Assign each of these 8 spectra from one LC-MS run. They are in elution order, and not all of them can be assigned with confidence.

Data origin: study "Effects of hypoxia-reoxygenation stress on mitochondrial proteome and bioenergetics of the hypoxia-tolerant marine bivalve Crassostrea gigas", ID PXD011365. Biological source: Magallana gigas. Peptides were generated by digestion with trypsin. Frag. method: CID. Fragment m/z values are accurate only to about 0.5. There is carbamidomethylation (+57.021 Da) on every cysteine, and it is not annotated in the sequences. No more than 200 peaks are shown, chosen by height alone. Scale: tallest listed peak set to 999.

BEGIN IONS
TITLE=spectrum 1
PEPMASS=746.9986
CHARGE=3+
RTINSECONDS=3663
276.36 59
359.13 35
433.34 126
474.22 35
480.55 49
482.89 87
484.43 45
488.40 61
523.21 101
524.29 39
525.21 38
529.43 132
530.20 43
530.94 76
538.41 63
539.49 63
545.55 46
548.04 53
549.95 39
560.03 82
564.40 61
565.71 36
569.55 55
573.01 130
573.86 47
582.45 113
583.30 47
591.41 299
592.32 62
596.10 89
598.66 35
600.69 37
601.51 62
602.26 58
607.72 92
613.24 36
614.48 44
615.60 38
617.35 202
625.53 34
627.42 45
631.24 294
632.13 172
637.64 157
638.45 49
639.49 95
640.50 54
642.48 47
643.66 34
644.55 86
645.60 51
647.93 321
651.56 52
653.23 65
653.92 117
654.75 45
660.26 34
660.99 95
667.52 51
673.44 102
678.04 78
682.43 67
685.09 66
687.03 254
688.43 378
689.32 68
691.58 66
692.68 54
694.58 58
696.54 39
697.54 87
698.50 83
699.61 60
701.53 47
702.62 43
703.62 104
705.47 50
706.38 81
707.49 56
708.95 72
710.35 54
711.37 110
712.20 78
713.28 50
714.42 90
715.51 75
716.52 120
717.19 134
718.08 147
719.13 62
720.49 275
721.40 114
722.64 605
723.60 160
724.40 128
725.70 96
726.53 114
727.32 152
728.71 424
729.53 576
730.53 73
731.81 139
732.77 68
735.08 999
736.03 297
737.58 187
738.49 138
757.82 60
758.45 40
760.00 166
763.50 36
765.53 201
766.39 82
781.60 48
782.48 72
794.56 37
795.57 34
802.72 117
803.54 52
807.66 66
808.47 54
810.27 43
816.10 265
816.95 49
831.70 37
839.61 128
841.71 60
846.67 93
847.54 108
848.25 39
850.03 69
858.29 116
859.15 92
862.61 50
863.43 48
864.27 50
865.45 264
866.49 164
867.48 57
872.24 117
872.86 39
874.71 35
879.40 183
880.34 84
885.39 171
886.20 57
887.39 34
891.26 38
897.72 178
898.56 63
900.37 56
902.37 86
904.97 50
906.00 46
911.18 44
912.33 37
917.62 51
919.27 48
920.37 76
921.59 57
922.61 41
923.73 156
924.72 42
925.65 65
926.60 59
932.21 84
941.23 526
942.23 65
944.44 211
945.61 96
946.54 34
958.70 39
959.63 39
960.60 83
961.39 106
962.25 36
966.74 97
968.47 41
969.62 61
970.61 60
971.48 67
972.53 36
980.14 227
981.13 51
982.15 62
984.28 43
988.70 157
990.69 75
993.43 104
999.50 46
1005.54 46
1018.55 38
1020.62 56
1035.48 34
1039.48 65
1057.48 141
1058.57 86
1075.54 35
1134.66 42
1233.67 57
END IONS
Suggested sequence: YVTCTVGYISTNNNQSCEK selected as M+1
Certainty: secure
Alternative assignments: none in contention
Labelled peaks: 523.21 y4, 765.53 y6, 879.40 y7, 993.43 y8, 591.41 y10^2, 647.93 y11^2, 729.53 y12^2, 988.70 y17^2, 944.44 b8, 1057.48 b9, 529.43 b9^2, 573.01 b10^2, 737.58 b13^2, 706.38 b6-18, 858.29 y15^2 or b15^2, 766.39 y6+i, 880.34 y7+i, 945.61 b8+i, 1058.57 b9+i

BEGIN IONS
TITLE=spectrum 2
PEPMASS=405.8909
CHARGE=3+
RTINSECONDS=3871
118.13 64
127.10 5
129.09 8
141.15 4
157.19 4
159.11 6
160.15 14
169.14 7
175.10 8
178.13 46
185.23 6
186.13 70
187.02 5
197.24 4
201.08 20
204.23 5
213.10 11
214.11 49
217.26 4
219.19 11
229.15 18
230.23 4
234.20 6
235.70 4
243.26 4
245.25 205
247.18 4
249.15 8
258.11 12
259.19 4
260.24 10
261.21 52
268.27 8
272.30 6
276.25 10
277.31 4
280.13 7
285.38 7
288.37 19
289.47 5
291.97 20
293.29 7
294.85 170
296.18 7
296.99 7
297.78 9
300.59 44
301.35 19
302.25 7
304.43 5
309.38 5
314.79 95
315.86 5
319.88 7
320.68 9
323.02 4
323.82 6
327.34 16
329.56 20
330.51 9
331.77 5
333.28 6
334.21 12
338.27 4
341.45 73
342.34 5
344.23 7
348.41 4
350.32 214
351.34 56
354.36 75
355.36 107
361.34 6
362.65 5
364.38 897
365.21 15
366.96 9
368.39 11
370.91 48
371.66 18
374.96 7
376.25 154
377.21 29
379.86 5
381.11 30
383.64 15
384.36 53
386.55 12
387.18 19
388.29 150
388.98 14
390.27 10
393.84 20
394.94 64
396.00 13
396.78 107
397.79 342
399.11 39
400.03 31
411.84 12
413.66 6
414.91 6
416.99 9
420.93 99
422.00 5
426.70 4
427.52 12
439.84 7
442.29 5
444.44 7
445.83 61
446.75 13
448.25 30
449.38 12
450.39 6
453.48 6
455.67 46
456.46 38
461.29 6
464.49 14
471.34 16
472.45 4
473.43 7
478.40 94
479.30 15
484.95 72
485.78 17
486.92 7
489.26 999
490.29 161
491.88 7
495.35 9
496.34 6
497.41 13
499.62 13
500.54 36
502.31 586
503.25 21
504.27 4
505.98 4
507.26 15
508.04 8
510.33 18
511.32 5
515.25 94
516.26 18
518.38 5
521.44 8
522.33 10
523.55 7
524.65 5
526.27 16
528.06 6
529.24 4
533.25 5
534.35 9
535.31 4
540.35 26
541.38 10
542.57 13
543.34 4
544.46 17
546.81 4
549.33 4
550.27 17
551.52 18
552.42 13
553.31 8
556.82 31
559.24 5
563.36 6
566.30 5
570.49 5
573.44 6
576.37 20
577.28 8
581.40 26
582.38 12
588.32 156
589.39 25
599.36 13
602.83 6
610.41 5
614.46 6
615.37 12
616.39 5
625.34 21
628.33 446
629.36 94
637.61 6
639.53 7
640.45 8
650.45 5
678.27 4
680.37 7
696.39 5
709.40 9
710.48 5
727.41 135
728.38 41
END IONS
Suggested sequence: KN[Deamidated]GVDLVIDGGK
Certainty: probable
Alternative assignments: none in contention
Labelled peaks: 261.21 y3, 376.25 y4, 489.26 y5, 245.25 y5^2, 588.32 y6, 294.85 y6^2, 515.25 b5, 628.33 b6, 314.79 b6^2, 727.41 b7, 364.38 b7^2, 420.93 b8^2, 478.40 b9^2, 186.13 y2-18, 355.36 b7-18^2, 377.21 y4+i, 490.29 y5+i, 516.26 b5+i, 589.39 y6+i, 629.36 b6+i, 728.38 b7+i

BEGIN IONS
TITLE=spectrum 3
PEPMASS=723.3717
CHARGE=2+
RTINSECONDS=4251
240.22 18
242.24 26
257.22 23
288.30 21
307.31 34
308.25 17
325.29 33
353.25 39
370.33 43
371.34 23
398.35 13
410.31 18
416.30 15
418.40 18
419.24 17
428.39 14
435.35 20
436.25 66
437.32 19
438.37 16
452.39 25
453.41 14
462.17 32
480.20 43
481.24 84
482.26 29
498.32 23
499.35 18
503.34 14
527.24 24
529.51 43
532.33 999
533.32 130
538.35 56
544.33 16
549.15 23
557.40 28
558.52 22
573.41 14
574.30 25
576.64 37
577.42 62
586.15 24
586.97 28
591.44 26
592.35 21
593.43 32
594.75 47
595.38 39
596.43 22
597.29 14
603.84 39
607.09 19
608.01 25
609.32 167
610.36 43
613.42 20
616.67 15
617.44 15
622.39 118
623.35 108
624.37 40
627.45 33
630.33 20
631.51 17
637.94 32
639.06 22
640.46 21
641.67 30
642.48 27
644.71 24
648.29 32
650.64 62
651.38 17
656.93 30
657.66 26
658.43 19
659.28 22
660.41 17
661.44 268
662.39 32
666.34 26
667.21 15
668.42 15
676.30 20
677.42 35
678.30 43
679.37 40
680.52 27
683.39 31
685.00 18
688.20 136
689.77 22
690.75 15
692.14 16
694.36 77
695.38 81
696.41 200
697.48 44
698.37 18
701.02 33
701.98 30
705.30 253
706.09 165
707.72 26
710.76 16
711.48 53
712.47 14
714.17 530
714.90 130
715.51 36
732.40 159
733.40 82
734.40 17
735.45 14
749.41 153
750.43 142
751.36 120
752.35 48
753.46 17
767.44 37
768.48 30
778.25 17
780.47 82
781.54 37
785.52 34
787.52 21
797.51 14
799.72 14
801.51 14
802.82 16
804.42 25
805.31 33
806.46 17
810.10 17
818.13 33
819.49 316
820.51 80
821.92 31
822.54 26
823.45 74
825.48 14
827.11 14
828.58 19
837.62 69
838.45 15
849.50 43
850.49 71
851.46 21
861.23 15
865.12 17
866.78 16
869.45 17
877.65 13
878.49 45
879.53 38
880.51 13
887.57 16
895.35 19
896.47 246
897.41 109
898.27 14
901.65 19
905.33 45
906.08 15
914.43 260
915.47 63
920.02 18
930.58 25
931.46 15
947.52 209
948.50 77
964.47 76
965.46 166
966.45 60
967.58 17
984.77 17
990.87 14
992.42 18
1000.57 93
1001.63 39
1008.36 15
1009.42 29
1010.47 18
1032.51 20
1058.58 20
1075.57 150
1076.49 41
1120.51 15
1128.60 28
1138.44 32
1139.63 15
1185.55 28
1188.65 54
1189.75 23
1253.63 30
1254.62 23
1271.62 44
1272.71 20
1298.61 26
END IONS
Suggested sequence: QQ[Deamidated]IQQSAEPFIR
Certainty: uncertain
Alternative assignments: Q[Deamidated]QIQQSAEPFIR, uncertain
The peaks do not settle the modification site.
Labelled peaks, assuming the first: 288.30 y2, 532.33 y4, 661.44 y5, 732.40 y6, 819.49 y7, 947.52 y8, 1075.57 y9, 1188.65 y10, 914.43 b8, 1271.62 b11, 1058.58 y9-17, 353.25 b3-18, 481.24 b4-18, 609.32 b5-18, 696.41 b6-18, 767.44 b7-18, 896.47 b8-18, 1253.63 b11-18, 714.17 prec-18^2, 533.32 y4+i, 662.39 y5+i, 697.48 b6-18+i, 733.40 y6+i, 820.51 y7+i, 915.47 b8+i, 948.50 y8+i, 1076.49 y9+i, 1189.75 y10+i, 1272.71 b11+i

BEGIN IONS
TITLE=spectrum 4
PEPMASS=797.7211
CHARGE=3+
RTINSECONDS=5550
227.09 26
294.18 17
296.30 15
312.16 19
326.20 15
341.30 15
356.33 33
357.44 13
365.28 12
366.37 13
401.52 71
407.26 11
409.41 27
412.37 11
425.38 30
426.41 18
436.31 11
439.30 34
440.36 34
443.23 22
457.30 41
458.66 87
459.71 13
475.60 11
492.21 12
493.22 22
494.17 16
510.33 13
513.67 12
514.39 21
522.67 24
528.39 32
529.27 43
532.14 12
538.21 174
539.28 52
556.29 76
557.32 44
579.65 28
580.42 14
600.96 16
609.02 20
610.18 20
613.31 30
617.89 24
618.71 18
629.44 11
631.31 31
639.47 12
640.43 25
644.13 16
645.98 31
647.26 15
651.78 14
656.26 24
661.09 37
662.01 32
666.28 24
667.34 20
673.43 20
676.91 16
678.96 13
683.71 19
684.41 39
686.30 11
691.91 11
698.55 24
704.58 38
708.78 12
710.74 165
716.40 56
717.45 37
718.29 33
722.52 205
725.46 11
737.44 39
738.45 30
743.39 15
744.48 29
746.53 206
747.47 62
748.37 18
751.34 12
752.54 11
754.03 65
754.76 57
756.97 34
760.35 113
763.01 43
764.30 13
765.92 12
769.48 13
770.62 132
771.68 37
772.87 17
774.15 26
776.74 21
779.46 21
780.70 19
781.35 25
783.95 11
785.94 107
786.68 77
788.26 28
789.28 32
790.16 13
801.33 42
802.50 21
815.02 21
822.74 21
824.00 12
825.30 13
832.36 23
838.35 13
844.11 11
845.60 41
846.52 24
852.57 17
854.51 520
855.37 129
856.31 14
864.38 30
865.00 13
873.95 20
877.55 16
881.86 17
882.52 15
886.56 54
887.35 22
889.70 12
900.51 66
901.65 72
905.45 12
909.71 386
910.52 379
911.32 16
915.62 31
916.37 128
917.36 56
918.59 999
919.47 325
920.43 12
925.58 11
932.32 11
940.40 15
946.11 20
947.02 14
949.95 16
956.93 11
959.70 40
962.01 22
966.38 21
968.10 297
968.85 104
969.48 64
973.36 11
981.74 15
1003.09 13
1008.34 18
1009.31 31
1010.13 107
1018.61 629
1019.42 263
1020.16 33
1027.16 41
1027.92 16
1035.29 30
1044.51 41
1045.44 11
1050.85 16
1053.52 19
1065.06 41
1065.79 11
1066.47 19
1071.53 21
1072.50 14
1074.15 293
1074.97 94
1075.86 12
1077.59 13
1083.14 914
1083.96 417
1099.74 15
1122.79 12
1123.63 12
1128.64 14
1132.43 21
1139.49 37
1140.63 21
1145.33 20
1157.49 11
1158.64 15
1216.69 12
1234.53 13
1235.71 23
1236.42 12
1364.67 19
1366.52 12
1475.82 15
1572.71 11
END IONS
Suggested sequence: LLETVQDTGNYLQN[Deamidated]GLHEM[Oxidation]AK
Certainty: probable
Alternative assignments: none in contention
Labelled peaks: 631.31 y5, 744.48 y6, 801.33 y7, 916.37 y8, 458.66 y8^2, 1044.51 y9, 746.53 y13^2, 854.51 y15^2, 918.59 y16^2, 968.10 y17^2, 1018.61 y18^2, 1083.14 y19^2, 722.52 y19^3, 760.35 y20^3, 227.09 b2, 356.33 b3, 457.30 b4, 556.29 b5, 684.41 b6, 900.51 b8, 1071.53 b10, 613.31 y5-18, 909.71 y16-18^2, 1074.15 y19-18^2, 439.30 b4-18, 538.21 b5-18, 539.28 b5-18+i, 802.50 y7+i, 917.36 y8+i, 1045.44 y9+i, 1072.50 b10+i

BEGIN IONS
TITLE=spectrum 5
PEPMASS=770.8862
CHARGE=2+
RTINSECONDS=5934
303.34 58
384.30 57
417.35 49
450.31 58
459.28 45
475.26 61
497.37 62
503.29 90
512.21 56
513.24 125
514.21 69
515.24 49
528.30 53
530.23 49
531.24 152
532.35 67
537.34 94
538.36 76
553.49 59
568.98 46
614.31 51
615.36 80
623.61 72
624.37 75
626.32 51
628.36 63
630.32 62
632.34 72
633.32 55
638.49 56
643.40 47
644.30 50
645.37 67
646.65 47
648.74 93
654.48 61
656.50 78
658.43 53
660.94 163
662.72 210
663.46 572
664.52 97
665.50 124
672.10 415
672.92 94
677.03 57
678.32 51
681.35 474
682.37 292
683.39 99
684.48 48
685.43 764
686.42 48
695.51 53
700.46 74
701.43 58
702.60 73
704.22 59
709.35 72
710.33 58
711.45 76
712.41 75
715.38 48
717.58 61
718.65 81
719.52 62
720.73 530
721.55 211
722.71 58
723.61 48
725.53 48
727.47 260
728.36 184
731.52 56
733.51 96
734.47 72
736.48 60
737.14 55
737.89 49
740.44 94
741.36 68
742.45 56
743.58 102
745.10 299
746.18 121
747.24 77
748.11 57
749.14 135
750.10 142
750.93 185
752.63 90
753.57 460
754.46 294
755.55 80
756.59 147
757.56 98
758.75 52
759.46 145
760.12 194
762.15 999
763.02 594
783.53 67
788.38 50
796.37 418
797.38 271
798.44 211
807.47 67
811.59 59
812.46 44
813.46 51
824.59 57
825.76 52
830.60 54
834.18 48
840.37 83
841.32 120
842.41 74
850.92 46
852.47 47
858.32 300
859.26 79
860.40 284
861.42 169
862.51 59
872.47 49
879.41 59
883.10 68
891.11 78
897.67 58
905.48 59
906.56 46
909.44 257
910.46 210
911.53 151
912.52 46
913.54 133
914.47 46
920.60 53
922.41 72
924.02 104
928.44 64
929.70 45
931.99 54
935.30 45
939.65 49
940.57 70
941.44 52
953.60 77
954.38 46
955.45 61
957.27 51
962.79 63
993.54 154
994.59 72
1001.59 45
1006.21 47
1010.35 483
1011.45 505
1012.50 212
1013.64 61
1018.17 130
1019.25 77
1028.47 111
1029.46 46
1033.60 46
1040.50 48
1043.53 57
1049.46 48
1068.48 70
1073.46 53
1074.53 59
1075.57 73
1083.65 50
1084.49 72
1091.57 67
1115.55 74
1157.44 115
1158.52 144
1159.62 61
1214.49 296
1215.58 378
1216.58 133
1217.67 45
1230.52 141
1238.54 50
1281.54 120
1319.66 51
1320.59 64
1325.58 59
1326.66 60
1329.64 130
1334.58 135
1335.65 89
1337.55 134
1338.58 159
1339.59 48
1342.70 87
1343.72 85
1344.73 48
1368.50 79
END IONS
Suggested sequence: TPQGFTLDGSSFVGK
Certainty: secure
Alternative assignments: none in contention
Labelled peaks: 450.31 y4, 537.34 y5, 624.37 y6, 681.35 y7, 796.37 y8, 909.44 y9, 1010.35 y10, 1157.44 y11, 1214.49 y12, 1342.70 y13, 672.10 y13^2, 720.73 y14^2, 531.24 b5, 632.34 b6, 860.40 b8, 1091.57 b11, 1238.54 b12, 1337.55 b13, 1325.58 y13-17, 513.24 b5-18, 614.31 b6-18, 1073.46 b11-18, 1320.59 b13-17, 503.29 a5, 762.15 prec-18^2, 532.35 b5+i, 797.38 y8+i, 861.42 b8+i, 1326.66 y13-17+i, 1343.72 y13+i

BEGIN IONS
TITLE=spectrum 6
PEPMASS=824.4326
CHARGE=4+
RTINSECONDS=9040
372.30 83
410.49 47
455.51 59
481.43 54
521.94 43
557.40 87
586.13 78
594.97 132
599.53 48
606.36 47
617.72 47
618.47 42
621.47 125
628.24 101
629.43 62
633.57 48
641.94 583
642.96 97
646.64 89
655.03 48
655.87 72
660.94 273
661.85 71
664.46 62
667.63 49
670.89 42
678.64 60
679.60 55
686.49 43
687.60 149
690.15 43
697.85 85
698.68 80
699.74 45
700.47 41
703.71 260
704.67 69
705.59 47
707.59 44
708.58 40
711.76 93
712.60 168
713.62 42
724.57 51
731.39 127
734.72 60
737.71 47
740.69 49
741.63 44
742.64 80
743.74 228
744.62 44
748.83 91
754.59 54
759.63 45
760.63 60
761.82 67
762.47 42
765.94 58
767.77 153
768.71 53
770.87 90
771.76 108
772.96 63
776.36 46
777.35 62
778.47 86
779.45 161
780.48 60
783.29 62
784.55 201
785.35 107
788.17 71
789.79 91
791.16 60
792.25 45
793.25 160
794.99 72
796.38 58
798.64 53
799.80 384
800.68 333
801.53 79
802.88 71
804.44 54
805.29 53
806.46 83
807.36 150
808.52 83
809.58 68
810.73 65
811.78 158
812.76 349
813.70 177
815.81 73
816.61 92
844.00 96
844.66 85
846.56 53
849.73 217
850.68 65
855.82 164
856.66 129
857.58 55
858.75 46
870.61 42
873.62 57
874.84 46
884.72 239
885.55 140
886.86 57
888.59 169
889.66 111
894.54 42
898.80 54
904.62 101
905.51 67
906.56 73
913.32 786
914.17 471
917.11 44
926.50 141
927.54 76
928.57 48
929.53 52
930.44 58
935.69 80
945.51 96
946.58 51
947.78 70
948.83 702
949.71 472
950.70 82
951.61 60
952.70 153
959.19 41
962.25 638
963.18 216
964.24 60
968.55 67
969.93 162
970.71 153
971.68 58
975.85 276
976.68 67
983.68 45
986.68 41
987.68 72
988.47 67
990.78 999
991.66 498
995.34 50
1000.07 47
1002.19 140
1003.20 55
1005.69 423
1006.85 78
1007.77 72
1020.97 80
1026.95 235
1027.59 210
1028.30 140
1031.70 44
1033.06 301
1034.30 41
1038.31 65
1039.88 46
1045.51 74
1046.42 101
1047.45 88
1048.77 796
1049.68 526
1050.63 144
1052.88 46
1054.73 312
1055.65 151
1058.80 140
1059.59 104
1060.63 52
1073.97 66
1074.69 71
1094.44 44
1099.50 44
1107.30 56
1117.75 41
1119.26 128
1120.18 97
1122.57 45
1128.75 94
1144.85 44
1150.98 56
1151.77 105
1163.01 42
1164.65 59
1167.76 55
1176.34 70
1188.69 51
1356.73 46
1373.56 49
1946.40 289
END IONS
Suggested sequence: INLSEVADTLKGDWVILATQ[Deamidated]LDISGDEIHK
Certainty: uncertain
Alternative assignments: IN[Deamidated]LSEVADTLKGDWVILATQLDISGDEIHK, outside chance
The peaks do not settle the modification site.
Labelled peaks, assuming the first: 770.87 y14^2, 1027.59 y18^2, 557.40 b5, 621.47 b12^2, 1020.97 b19^2, 969.93 y17^2 or b18^2

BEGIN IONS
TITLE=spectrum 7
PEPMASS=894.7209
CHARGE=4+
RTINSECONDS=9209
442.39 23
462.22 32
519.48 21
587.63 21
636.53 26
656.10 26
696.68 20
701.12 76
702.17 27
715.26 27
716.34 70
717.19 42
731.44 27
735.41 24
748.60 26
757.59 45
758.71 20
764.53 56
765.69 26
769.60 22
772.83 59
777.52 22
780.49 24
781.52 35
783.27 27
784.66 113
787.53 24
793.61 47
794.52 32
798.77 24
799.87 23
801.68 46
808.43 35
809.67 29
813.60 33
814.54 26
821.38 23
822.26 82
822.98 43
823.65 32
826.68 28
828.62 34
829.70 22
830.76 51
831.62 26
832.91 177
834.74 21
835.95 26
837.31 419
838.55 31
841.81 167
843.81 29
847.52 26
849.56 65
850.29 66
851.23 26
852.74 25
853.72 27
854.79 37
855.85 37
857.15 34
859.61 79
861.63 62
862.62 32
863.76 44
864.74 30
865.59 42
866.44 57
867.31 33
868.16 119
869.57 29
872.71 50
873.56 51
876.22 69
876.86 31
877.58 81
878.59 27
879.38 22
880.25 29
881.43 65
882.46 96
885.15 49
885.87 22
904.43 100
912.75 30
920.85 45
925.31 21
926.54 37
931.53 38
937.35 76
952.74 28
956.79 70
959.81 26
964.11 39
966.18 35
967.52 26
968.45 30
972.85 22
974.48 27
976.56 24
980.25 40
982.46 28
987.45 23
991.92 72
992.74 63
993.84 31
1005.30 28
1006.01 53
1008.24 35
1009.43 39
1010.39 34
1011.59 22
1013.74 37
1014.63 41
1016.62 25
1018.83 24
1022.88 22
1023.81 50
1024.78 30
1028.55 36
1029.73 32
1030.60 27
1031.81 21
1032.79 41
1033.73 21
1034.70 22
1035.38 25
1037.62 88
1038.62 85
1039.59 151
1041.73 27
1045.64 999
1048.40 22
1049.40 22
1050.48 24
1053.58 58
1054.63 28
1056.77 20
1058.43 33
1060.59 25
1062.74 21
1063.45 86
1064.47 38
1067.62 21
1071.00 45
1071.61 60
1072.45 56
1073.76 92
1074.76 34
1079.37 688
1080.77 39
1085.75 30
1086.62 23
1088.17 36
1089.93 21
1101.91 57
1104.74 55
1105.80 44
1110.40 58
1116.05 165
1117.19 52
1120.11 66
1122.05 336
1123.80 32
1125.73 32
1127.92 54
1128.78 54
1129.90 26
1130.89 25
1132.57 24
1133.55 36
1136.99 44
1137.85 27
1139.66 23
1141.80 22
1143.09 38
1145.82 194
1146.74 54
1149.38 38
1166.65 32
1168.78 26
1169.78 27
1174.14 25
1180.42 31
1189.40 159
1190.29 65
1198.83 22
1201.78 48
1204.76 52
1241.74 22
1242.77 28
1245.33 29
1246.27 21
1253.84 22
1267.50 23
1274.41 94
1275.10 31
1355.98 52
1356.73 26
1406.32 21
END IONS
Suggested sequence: LVQTPVQVYGLSGSYASALYSAASKQKSLDSVEK selected as M+1
Certainty: probable
Alternative assignments: LVQ[Deamidated]TPVQVYGLSGSYASALYSAASKQKSLDSVEK, outside chance
Deamidation and a 13C precursor both add about 1 Da.
Labelled peaks, assuming the first: 462.22 y4, 877.58 y16^2, 1073.76 y20^2, 1145.82 y22^2, 1189.40 y23^2, 1274.41 y25^2, 1045.64 y30^3, 1079.37 y31^3, 1122.05 y32^3, 1028.55 b9

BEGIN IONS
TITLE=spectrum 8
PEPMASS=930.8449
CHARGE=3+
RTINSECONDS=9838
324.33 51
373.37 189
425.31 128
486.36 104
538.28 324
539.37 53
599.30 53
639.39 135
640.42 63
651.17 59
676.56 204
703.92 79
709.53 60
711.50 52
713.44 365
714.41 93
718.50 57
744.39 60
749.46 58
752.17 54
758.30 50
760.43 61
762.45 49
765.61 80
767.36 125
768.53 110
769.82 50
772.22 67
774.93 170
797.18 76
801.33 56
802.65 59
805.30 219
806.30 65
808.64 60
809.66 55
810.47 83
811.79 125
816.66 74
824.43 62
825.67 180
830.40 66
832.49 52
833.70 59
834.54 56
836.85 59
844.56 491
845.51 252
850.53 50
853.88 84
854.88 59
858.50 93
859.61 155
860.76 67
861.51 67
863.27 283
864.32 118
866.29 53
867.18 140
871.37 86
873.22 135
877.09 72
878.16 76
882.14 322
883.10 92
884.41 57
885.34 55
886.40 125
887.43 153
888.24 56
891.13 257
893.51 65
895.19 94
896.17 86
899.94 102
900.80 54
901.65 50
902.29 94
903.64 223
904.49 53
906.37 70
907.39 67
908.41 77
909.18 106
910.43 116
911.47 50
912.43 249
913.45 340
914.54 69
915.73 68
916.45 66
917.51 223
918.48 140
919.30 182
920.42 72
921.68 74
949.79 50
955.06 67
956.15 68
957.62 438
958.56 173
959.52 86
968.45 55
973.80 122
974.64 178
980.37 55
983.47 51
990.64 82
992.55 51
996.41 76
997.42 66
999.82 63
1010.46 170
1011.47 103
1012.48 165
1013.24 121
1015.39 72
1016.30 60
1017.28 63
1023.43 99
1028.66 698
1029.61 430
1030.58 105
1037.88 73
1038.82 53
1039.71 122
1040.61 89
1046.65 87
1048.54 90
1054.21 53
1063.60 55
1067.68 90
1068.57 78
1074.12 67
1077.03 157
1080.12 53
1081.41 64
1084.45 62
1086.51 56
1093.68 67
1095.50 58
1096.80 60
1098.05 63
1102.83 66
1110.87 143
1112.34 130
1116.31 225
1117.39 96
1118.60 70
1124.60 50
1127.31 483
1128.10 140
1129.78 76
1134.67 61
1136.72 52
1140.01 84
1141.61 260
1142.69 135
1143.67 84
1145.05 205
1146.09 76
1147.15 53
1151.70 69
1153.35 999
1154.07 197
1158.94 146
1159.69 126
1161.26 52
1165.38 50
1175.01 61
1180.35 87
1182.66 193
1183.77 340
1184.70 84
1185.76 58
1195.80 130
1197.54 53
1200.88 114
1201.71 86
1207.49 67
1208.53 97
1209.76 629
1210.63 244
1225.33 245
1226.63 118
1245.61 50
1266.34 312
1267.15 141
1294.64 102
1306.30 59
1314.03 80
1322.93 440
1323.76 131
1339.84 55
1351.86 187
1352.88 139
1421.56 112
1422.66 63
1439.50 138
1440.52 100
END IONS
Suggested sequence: DVPIITQNEN[Deamidated]GPCPLLAIMNILLLK
Certainty: probable
Alternative assignments: none in contention
Labelled peaks: 373.37 y3, 486.36 y4, 713.44 y6, 844.56 y7, 957.62 y8, 1028.66 y9, 1141.61 y10, 1351.86 y12, 676.56 y12^2, 891.13 y16^2, 1012.48 y18^2, 1077.03 y19^2, 1127.31 y20^2, 1183.77 y21^2, 425.31 b4, 538.28 b5, 639.39 b6, 767.36 b7, 1010.46 b9, 825.67 b15^2, 882.14 b16^2, 917.51 b17^2, 1039.71 b19^2, 1153.35 b21^2, 1209.76 b22^2, 1266.34 b23^2, 1322.93 b24^2, 539.37 b5+i, 714.41 y6+i, 845.51 y7+i, 958.56 y8+i, 1011.47 b9+i, 1029.61 y9+i, 1142.69 y10+i, 1352.88 y12+i